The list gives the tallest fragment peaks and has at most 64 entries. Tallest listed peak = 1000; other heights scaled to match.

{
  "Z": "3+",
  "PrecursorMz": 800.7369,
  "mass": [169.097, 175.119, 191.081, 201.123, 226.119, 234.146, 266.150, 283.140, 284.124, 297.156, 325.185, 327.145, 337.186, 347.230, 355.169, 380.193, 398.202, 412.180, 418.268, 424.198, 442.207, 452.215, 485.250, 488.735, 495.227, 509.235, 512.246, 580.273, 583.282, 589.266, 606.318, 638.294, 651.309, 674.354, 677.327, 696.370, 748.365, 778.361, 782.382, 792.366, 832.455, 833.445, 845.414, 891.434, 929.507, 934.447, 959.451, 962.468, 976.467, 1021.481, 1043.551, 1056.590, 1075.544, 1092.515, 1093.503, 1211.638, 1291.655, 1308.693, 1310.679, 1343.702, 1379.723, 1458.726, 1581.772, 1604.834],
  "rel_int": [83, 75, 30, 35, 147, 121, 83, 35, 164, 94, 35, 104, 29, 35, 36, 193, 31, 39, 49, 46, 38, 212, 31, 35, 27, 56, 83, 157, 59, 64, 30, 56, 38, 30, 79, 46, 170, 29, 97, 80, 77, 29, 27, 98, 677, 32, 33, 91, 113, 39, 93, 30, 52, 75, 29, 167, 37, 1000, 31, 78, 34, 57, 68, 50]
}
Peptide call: ASWPAPADPQAPPANPGGSNVAISK (confidence 0.90)
Modified residues: none; Theoretical neutral mass: 2399.1870 Da; Error: +0.8 ppm; Intensity explained: 69%; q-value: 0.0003; From protein: Uncharacterized protein (SRIMR7_26325, A0ABY3Z5W0); Position in protein: 78-102; Taxon: Streptomyces rimosus; Measured neutral mass: 2399.189 Da; Residues the ladder does not order: A1-P4, A5-D8, P9-Q10, P13-A14, G17-V21, S24-K25
Marked peaks:
1308.693 → y14
929.507 → y10
452.215 → internal PAPAD
380.193 → internal PPAN
1211.638 → y13
284.124 → internal PAD
580.273 → internal PADPQA
226.119 → internal PQ
234.146 → y2
327.145 → b3-H2O
297.156 → internal PQA
1043.551 → y11
512.246 → internal PGGSNV
169.097 → internal PA
266.150 → internal PAP
832.455 → y9
1092.515 → b11
509.235 → internal PADPQ
1604.834 → y17
418.268 → y4
424.198 → b4-H2O
1021.481 → b10
442.207 → b4
1291.655 → y14-NH3
347.230 → y3
283.140 → internal PAN
201.123 → y4-NH3++
1379.723 → y15
606.318 → y13++
337.186 → internal PAPA
778.361 → b8-H2O

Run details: Material from Streptomyces rimosus subsp. rimosus was analysed. The sample: material: cells. Protease: trypsin. Spectrometer: Q Exactive HF. The software merged each recognised isotope cluster into one peak at charge 1.